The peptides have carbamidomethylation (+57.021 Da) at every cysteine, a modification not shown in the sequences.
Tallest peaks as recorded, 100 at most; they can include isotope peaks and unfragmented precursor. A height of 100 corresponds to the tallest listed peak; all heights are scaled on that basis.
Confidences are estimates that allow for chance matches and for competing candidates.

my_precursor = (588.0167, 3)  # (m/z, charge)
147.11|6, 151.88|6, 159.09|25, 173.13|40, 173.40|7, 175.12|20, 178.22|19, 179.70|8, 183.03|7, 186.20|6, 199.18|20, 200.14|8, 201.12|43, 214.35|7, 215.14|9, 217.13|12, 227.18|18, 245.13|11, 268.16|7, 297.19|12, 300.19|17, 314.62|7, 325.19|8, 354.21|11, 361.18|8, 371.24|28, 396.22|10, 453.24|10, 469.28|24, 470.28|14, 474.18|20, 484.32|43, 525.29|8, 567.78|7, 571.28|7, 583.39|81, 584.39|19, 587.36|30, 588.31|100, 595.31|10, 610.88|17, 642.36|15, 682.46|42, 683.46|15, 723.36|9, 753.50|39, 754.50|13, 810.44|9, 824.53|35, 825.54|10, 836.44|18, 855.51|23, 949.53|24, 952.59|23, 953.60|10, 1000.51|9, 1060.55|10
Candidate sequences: {"SLVWGPGLQAAVVLPVR": "very high"}
Calculated monoisotopic mass: 1761.0301 Da | Precursor error: -1.1 ppm | Intensity explained: 51% | Bond coverage: 10 of 16 | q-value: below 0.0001 | Protein match: Protein O-glucosyltransferase 3 (POGLUT3, Q7Z4H8) | Position in protein: 32-48 | Species: Homo sapiens | Order not shown by the fragments: S1-L2, W4-L8, P15-V16
Ion assignments:
159.09	imm W
173.13	a2
175.12	y1
201.12	b2
268.16	PGL internal
300.19	b3
325.19	GPGL internal
354.21	y3-NH3
371.24	y3
396.22	PGLQ internal
484.32	y4
583.39	y5
584.39	y5 13C
682.46	y6
683.46	y6 13C
753.50	y7
754.50	y7 13C
810.44	b8
824.53	y8
825.54	y8 13C
952.59	y9
953.60	y9 13C

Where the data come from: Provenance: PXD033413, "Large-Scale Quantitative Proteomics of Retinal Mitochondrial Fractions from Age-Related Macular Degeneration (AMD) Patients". Source species: Homo sapiens. The sample: material: retinal pigment epithelium, organelle-enriched fraction; clinical group: early AMD (Minnesota Grading System stage 2). Proteolysis: trypsin. MS used: Orbitrap Fusion Lumos.